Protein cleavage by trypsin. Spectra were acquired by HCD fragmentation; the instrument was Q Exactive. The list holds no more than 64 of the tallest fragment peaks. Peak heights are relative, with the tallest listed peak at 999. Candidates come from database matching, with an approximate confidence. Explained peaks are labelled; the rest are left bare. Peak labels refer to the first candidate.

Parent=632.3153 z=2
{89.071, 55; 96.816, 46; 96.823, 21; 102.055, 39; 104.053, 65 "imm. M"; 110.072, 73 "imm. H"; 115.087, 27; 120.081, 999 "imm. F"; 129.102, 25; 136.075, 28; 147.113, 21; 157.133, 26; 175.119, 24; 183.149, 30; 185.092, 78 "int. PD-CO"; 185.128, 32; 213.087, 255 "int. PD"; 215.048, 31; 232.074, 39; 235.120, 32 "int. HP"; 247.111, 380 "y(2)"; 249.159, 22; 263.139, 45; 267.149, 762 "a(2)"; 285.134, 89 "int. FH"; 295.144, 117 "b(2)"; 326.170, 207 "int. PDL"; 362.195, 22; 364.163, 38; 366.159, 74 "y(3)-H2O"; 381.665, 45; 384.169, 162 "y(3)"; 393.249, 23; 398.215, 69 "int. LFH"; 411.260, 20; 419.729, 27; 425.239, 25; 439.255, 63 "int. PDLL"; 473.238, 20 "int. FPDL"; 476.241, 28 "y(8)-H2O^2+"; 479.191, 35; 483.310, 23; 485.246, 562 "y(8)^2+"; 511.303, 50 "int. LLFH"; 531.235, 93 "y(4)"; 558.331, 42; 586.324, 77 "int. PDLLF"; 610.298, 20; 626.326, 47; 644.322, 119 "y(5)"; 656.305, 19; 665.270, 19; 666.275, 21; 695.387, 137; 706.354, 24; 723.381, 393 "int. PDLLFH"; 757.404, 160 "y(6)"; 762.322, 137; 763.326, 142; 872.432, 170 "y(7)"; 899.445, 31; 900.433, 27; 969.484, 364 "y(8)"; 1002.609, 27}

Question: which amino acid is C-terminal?
M = methionine.

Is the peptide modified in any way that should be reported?
No, there is none to report.

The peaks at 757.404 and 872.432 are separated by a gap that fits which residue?
Between the peaks lies a gap of 115.028, matching aspartate (D), for which the residue mass is 115.027.

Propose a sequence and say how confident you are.
FFPDLLFHPM (confidence 99%)

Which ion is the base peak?
m/z 120.081 is due to imm. F, that is, the immonium ion of phenylalanine.

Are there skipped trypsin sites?
There are none.